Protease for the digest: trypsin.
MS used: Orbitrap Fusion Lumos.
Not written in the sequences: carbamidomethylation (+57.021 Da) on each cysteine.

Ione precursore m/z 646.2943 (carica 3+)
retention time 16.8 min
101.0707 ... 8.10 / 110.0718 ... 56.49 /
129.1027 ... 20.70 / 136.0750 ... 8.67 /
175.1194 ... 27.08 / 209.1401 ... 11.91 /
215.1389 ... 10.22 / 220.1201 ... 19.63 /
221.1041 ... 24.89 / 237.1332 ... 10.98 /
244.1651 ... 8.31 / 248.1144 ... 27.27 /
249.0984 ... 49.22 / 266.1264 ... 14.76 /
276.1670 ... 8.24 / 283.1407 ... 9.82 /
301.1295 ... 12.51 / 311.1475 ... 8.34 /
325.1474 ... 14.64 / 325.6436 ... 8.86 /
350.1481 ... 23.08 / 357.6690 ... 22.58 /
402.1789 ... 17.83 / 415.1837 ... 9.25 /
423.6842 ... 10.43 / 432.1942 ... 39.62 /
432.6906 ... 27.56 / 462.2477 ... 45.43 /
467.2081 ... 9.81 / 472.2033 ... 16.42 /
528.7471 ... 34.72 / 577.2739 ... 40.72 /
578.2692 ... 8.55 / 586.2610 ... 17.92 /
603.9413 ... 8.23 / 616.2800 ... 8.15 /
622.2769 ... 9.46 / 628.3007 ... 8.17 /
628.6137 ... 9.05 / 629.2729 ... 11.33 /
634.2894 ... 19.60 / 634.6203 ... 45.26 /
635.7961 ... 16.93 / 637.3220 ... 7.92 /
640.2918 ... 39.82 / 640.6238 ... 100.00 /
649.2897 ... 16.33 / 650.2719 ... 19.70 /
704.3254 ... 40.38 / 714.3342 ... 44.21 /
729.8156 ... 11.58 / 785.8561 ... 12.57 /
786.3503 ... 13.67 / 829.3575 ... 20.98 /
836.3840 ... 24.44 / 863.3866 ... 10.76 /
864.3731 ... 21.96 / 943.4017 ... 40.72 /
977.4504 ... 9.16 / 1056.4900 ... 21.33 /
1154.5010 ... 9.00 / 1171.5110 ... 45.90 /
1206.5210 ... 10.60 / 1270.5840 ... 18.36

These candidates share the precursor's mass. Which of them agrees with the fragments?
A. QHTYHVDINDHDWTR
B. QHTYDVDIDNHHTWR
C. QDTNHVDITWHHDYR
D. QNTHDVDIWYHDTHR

(A)
Matching b and y ions: 20 for A, 6 for B, 1 for C and 1 for D.

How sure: very high
Interpreted peaks: 175.1194 (y1); 276.1670 (y2); 462.2477 (y3); 577.2739 (y4); 714.3342 (y5); 357.6690 (y5(2+)); 829.3575 (y6); 415.1837 (y6(2+)); 943.4017 (y7); 472.2033 (y7(2+)); 1056.4900 (y8); 528.7471 (y8(2+)); 1171.5110 (y9); 586.2610 (y9(2+)); 1270.5840 (y10); 635.7961 (y10(2+)); 704.3254 (y11(2+)); 785.8561 (y12(2+)); 836.3840 (y13(2+)); 266.1264 (b2); 248.1144 (b2-H2O); 249.0984 (b2-NH3); 350.1481 (b3-NH3); 649.2897 (b5-H2O); 650.2719 (b5-NH3); 325.1474 (b5-H2O(2+)); 863.3866 (b7-H2O); 864.3731 (b7-NH3); 432.1942 (b7-H2O(2+)); 432.6906 (b7-NH3(2+)); 977.4504 (b8-NH3); 1206.5210 (b10-NH3); 101.0707 (a1); 640.2918 (precursor-H2O(3+)); 640.6238 (precursor-NH3(3+)); 209.1401 (int. HV-CO); 237.1332 (int. HV); 301.1295 (int. YH); 402.1789 (int. HTY); 110.0718 (imm. H); 136.0750 (imm. Y)